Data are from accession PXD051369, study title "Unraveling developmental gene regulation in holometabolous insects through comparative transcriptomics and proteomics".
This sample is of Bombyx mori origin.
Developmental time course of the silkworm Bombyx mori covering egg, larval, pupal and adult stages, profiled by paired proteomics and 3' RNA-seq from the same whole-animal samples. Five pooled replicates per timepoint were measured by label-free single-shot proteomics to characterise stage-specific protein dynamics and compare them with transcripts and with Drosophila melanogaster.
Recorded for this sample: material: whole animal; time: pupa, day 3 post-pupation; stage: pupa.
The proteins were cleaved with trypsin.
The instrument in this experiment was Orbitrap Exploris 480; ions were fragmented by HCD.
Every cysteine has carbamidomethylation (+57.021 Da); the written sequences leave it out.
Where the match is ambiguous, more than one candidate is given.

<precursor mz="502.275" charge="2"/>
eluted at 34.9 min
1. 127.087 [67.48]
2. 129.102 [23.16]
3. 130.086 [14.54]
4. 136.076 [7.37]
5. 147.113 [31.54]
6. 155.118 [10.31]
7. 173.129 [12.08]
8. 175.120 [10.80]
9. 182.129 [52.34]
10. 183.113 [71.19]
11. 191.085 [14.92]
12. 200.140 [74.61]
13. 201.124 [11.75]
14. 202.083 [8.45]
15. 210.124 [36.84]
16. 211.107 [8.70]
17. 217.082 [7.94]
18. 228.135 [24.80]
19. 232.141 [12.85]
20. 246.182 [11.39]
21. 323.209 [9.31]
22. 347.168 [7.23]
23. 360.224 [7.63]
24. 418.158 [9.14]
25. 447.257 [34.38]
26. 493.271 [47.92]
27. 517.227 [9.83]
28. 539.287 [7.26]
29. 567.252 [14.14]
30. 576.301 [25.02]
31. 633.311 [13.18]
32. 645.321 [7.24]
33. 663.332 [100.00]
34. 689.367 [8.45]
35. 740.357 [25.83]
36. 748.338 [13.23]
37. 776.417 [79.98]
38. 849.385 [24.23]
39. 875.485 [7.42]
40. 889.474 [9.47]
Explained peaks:
mz,ion
147.11,y1 +K
246.18,y2 +V
360.22,y3 +N
447.26,y4 +S
576.30,y5 +E
663.33,y6 +S
776.42,y7 +L
875.49,y8 +V
228.14,b2 +QV
129.10,y1-H2O
130.09,y1-NH3
645.32,y6-H2O
210.12,b2-H2O
211.11,b2-NH3
323.21,b3-H2O
539.29,b5-H2O
740.36,b7-H2O
200.14,a2
493.27,parent-H2O++
173.13,internal LS-CO
183.11,internal LS-H2O
201.12,internal LS
202.08,internal SN
217.08,internal SE
418.16,internal SESN
First choice: QVLSESNVK (prob. 99%)
Chemical formula: C42H74N12O16; Backbone bonds with an ion: 8 of 8; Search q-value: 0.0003; Residues whose order the peaks leave open: none